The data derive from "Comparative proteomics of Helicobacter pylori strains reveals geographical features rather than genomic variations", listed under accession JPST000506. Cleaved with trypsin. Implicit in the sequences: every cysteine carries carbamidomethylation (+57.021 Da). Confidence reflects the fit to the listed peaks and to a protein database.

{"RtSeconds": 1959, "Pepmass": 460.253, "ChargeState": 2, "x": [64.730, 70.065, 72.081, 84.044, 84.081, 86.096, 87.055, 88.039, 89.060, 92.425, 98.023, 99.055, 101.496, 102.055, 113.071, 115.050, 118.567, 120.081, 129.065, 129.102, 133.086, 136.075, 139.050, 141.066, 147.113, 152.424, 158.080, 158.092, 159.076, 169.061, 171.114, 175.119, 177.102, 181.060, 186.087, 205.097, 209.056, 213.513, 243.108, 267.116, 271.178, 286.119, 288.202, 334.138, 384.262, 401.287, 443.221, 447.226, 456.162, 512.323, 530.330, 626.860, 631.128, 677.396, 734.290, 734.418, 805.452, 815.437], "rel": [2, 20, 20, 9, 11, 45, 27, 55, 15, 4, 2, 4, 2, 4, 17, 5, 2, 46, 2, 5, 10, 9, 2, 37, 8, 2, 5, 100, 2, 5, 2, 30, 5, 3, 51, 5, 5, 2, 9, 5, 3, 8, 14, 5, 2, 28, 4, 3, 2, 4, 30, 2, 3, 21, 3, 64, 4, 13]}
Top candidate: NAGFEILR
Estimated probability: 0.99
Mods: none
Calculated monoisotopic mass: 918.4923 Da
Bond coverage: 7 of 7
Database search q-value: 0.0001
Neutral mass: 918.491 Da
Order taken from the database: none
Ion assignments: 84.04 -> immonium E-H2O, 86.10 -> immonium L/I, 87.06 -> a1, 102.06 -> immonium E, 120.08 -> immonium F, 129.07 -> internal-AG, 158.09 -> a2, 169.06 -> b2-NH3, 175.12 -> y1, 177.10 -> internal-GF-CO, 186.09 -> b2, 205.10 -> internal-GF, 243.11 -> b3, 271.18 -> y2-NH3, 288.20 -> y2, 334.14 -> internal-GFE, 384.26 -> y3-NH3, 401.29 -> y3, 447.23 -> internal-GFEI, 512.32 -> y4-H2O, 530.33 -> y4, 677.40 -> y5, 734.42 -> y6, 805.45 -> y7